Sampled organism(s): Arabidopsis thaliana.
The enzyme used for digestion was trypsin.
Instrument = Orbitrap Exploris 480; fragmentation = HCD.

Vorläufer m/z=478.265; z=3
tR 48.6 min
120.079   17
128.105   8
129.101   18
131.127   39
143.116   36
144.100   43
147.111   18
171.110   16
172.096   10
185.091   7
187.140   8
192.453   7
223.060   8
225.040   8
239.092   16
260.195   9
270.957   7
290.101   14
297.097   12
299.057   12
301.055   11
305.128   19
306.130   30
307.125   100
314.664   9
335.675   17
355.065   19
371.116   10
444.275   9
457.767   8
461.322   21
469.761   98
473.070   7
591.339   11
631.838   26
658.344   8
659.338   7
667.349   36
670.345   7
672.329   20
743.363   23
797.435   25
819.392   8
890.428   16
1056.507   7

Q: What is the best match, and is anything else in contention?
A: VATLRGEDFPSLK
Probability correct: 0.99
Runners-up: none in contention

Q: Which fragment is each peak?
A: y1 147.111; y2 260.195; y4 444.275; y5 591.339; y11^2 631.838; y12^2 667.349; b2 171.110; y1-18 129.101; y12-18^2 658.344; a2 143.116; immonium F 120.079

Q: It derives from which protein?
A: Uncharacterized protein (AXX17_At3g44550, A0A178V8C7), residues 174 to 186; number of other genes with the same peptide: 5.

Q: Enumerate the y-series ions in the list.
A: y1, y2, y4, y5, y11 and y12.

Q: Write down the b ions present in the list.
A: b2.

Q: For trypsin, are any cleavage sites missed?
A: It contains 1, located after R5.